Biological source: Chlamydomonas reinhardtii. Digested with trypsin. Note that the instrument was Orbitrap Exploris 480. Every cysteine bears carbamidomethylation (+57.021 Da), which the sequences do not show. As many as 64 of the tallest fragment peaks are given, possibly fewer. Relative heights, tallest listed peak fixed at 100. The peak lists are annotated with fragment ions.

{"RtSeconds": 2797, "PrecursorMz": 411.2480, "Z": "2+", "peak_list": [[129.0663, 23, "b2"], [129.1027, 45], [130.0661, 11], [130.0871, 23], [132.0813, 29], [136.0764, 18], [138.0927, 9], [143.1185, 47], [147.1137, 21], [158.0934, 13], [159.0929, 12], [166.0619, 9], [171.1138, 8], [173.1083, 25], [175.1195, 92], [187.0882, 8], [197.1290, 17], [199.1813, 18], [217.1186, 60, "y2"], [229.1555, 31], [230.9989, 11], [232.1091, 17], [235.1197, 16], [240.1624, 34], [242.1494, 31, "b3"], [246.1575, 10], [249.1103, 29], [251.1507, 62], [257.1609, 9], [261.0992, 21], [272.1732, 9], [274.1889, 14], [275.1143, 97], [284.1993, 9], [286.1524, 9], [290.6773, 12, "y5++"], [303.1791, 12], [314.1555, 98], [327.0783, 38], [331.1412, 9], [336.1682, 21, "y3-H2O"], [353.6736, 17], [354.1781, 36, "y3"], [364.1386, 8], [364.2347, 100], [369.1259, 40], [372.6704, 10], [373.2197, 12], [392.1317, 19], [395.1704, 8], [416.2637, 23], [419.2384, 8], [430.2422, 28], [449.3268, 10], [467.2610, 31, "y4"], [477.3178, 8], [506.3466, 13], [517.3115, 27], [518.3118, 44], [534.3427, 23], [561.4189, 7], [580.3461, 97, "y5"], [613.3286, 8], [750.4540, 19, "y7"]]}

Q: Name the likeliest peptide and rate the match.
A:
1. AGILLHPT (almost certain)

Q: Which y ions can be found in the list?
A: y2, y3, y4, y5 and y7.

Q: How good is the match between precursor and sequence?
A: The calculated m/z comes out at 411.2476, for an error of +0.9 ppm.

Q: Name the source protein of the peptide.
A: 4-alpha-glucanotransferase (STA11, Q9FDV9), residues 86 to 93 (shared; other genes: 1).